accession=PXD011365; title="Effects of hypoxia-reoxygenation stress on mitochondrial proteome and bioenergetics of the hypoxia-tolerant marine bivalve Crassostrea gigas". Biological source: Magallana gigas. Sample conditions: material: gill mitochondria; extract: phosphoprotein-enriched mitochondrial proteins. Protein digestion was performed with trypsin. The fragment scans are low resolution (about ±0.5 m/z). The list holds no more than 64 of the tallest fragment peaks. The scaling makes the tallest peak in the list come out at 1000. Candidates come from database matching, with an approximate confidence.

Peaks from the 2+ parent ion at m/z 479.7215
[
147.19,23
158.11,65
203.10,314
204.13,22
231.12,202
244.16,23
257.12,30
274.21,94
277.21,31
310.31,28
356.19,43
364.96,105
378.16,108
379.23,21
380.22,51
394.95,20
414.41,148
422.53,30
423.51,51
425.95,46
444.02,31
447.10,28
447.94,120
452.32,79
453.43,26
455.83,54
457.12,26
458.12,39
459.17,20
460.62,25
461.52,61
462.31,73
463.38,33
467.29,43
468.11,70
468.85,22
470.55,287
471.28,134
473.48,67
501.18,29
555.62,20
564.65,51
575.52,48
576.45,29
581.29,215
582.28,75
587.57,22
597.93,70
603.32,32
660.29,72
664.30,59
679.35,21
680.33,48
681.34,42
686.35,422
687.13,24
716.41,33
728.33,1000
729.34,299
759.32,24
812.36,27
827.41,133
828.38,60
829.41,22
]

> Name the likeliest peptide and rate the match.
MVM(+15.99)ESFAK, high

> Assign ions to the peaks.
- y6, 728.33
- a2, 203.10
- y6 isotope, 729.34
- p-18^2, 470.55
- y5, 581.29
- b2, 231.12
- y7^2, 414.41
- y7, 827.41
- b3, 378.16
- y6^2, 364.96
- y4, 452.32
- y5 isotope, 582.28
- y7 isotope, 828.38
- b7, 812.36
- y4 isotope, 453.43
- y1, 147.19
- b3 isotope, 379.23

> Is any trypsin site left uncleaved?
No.

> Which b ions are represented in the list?
b2, b3 and b7.

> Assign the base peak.
For m/z 728.33, the assignment is y6: the last 6 residues (MESFAK), charge 1+.